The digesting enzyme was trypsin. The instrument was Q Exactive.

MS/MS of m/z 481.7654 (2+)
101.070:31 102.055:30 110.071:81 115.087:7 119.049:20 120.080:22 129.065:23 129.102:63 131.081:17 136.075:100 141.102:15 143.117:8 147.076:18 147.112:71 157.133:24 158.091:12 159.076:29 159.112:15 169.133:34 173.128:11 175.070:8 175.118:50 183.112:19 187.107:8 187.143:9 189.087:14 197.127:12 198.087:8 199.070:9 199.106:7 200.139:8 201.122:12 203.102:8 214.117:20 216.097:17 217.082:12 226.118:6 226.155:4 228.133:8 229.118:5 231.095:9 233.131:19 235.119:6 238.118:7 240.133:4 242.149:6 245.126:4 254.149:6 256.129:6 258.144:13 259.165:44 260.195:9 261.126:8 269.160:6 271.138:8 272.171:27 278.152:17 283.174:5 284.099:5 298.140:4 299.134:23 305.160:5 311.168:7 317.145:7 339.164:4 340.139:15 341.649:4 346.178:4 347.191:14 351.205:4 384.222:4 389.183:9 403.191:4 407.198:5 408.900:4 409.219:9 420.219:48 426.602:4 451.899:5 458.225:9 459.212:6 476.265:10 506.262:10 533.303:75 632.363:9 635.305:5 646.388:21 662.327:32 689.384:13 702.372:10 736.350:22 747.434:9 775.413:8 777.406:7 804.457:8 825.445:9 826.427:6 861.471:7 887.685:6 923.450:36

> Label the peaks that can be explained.
y1 = 175.118; y4 = 420.219; y5 = 533.303; y6 = 646.388; y7 = 747.434; y8 = 804.457; y9 = 861.471; b2 = 159.076; b3 = 216.097; b4 = 317.145; y1-NH3 = 158.091; y2-NH3 = 245.126; y4-NH3 = 403.191; b3-H2O = 198.087; b4-H2O = 299.134; a2 = 131.081

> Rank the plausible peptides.
1. TGGTILGTSR [0.99]

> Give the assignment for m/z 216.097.
Peak at m/z 216.097, assigned b3: the first 3 residues (TGG), charge 1+.

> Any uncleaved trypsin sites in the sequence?
It has none.